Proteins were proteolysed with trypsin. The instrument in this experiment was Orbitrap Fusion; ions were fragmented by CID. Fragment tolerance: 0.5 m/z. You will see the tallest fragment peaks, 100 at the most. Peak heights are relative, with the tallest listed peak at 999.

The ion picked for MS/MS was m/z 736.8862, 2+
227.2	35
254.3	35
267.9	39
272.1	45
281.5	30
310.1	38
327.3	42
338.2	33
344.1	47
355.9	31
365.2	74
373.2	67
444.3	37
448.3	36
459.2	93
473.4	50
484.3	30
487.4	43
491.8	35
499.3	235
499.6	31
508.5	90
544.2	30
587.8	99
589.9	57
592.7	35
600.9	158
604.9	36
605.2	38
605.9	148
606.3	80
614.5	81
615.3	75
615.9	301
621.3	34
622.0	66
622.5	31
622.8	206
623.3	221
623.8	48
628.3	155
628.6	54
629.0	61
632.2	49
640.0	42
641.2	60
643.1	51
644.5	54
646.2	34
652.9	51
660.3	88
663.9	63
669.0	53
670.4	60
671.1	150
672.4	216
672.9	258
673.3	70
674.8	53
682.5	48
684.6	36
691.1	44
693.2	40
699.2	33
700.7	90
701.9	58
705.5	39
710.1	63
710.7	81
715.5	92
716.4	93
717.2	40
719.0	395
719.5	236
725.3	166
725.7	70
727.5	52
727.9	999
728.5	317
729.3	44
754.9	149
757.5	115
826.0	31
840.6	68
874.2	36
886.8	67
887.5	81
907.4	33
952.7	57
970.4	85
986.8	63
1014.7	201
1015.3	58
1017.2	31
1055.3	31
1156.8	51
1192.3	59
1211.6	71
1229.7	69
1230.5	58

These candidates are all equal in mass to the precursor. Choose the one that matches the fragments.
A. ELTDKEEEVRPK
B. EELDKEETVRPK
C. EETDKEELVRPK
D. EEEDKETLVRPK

Selected: A, ELTDKEEEVRPK.

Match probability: 99%
Fragment assignments: y2-NH3 = 227.2 | b3 = 344.1 | b4 = 459.2 | y4 = 499.3 | y10++ = 615.9 | y5 = 628.3 | y11++ = 672.4 | b6 = 716.4 | prec-H2O++ = 727.9 | y6 = 757.5 | y8 = 1014.7 | b10-H2O = 1211.6 | b10 = 1229.7